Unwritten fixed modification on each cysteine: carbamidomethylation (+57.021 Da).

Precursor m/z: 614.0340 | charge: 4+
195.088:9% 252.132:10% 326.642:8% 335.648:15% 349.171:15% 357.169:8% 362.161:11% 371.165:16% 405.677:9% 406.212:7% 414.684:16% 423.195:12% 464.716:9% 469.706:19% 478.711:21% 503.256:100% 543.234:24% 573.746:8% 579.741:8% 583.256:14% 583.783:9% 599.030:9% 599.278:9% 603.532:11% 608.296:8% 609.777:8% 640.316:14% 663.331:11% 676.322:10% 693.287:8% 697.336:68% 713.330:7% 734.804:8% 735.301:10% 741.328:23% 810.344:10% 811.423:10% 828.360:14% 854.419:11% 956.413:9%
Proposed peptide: DSSRHSASQEGQDTIR(cit)GHPGSSR
Conf.: 0.90
Modifications: citrullination on R16
Calculated mass: 2452.1076 Da
Precursor error: -0.3 ppm
Bond coverage: 11 of 22
Organism: Homo sapiens
Fragment ions: 195.088 [b5+++]; 252.132 [y5++]; 326.642 [b6-H2O++]; 335.648 [b6++]; 349.171 [y7++]; 362.161 [b7-H2O++]; 371.165 [b7++]; 405.677 [b8-H2O++]; 414.684 [b8++]; 469.706 [b9-H2O++]; 478.711 [b9++]; 503.256 [y5]; 543.234 [b10++]; 583.256 [b5]; 583.783 [y11-NH3++]; 609.777 [parent-NH3++++]; 640.316 [y6]; 676.322 [y13-NH3++]; 693.287 [b13++]; 697.336 [y7]; 713.330 [a7]; 734.804 [b14-H2O++]; 735.301 [b14-NH3++]; 741.328 [b7]; 810.344 [b8-H2O]; 828.360 [b8]; 854.419 [y8]; 956.413 [b9]

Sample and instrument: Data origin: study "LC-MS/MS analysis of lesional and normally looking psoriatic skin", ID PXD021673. The sample is from Homo sapiens. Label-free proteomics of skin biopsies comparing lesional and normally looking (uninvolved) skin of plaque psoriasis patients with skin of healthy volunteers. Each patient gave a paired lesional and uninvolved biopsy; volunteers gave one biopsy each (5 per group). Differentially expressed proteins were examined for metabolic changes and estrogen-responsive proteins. Experimental condition: material: healthy skin; clinical group: healthy volunteer. The protease here was trypsin. MS instrument: Q Exactive | fragmentation: HCD.